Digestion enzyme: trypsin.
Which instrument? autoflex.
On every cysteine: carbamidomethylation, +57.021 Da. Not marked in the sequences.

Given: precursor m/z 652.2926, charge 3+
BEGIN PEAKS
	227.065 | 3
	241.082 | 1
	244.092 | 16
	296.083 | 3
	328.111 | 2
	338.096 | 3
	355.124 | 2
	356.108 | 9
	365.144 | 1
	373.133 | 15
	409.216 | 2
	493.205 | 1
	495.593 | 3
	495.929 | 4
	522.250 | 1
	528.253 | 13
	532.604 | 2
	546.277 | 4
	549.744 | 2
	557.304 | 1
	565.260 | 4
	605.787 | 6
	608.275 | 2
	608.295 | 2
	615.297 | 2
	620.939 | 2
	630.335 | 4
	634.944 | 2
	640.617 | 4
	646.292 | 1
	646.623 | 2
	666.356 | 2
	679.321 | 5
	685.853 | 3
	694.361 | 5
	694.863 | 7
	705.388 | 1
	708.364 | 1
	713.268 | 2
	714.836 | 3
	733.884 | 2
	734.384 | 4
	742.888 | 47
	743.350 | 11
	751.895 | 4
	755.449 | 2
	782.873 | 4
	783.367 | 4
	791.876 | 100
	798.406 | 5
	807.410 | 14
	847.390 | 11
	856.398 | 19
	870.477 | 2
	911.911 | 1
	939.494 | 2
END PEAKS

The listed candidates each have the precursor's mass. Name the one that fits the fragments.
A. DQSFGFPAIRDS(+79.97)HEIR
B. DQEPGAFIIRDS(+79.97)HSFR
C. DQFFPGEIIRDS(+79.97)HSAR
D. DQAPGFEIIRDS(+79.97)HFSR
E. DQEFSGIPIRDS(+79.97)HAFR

B: DQEPGAFIIRDS(+79.97)HSFR.

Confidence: very strong
Fragment ions: 227.065 -> b2-NH3; 244.092 -> b2; 355.124 -> b3-H2O; 356.108 -> b3-NH3; 373.133 -> b3; 409.216 -> y3; 528.253 -> y13³⁺; 546.277 -> y4; 605.787 -> y9²⁺; 615.297 -> y5-H3PO4; 630.335 -> y10-H3PO4²⁺; 646.292 -> parent-H2O³⁺; 646.623 -> parent-NH3³⁺; 679.321 -> y10²⁺; 694.361 -> y12-H3PO4²⁺; 694.863 -> y12-H3PO4²⁺+i; 713.268 -> y5; 714.836 -> y11²⁺; 742.888 -> y13-H3PO4²⁺; 743.350 -> y12²⁺; 782.873 -> y13-H2O²⁺; 783.367 -> y13-NH3²⁺; 791.876 -> y13²⁺; 807.410 -> y14-H3PO4²⁺; 847.390 -> y14-H2O²⁺; 856.398 -> y14²⁺; 911.911 -> y15-NH3²⁺